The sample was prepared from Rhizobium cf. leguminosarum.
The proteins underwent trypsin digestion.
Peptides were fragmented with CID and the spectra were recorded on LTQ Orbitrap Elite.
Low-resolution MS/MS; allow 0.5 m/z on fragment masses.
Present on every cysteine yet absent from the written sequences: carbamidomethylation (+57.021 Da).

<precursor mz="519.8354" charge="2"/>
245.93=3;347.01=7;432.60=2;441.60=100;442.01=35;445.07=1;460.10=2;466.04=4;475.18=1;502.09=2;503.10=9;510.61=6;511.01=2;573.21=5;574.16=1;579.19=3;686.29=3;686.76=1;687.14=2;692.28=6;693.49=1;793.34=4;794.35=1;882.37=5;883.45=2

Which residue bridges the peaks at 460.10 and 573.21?
The gap is 113.11, which matches leucine or isoleucine (L/I), residue mass 113.08.

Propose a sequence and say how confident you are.
GVPVLILTAR (confidence 99%)

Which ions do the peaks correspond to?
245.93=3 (y2);347.01=7 (y3);432.60=2 (?);441.60=100 (y8^2+);442.01=35 (?);445.07=1 (?);460.10=2 (y4);466.04=4 (b5);475.18=1 (?);502.09=2 (?);503.10=9 (?);510.61=6 (p-H2O^2+);511.01=2 (?);573.21=5 (y5);574.16=1 (y5 isotope);579.19=3 (b6);686.29=3 (y6);686.76=1 (?);687.14=2 (?);692.28=6 (b7);693.49=1 (?);793.34=4 (b8);794.35=1 (b8 isotope);882.37=5 (y8);883.45=2 (y8 isotope)

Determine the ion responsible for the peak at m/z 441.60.
m/z 441.60 is assigned as y8^2+, that is, the last 8 residues (PVLILTAR), charge 2+.